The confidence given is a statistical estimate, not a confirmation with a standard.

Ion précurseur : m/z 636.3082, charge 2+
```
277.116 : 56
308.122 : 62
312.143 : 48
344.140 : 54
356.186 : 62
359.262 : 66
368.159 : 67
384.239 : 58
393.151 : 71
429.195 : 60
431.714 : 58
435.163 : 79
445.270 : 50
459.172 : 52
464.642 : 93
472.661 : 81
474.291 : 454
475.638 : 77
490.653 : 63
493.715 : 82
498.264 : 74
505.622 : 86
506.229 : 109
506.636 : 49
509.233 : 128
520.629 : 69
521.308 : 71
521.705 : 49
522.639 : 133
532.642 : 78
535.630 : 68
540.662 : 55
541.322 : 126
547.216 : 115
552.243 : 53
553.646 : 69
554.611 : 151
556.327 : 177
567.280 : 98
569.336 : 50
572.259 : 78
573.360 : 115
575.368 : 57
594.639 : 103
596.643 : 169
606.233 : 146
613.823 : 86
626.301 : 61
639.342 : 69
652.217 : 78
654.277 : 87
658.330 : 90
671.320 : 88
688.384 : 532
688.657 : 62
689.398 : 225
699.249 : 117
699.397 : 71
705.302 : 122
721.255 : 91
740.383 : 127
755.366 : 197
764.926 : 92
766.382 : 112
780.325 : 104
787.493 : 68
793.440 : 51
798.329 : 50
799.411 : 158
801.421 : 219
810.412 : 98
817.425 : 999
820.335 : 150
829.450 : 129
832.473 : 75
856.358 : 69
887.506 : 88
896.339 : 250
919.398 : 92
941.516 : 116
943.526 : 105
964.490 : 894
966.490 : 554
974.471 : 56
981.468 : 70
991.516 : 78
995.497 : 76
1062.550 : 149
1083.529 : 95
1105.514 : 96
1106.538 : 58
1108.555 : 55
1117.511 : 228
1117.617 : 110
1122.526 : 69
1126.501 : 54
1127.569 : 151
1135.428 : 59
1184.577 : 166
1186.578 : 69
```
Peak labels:
m/z 359.262: y3 +VLK
m/z 474.291: y4 +D
m/z 573.360: y5 +V
m/z 688.384: y6 +D
m/z 817.425: y7 +E
m/z 964.490: y8 +F
m/z 1127.569: y9 +Y
m/z 1184.577: y10 +G
m/z 308.122: b3 +SGY
m/z 699.249: b6 +FED
m/z 798.329: b7 +V
m/z 556.327: y5-NH3
m/z 799.411: y7-H2O
m/z 780.325: b7-H2O
m/z 368.159: GYF internal
m/z 429.195: DVDV internal
m/z 459.172: EDVD internal
Peptide matches: {"SGYFEDVDVLK": "confident, 99%"}
Mods: none; Precursor error: -4.9 ppm; Share of listed intensity explained: 34%; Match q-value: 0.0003; Precursor neutral mass: 1270.602 Da

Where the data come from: Digested with trypsin. Spectrometer: timsTOF Pro.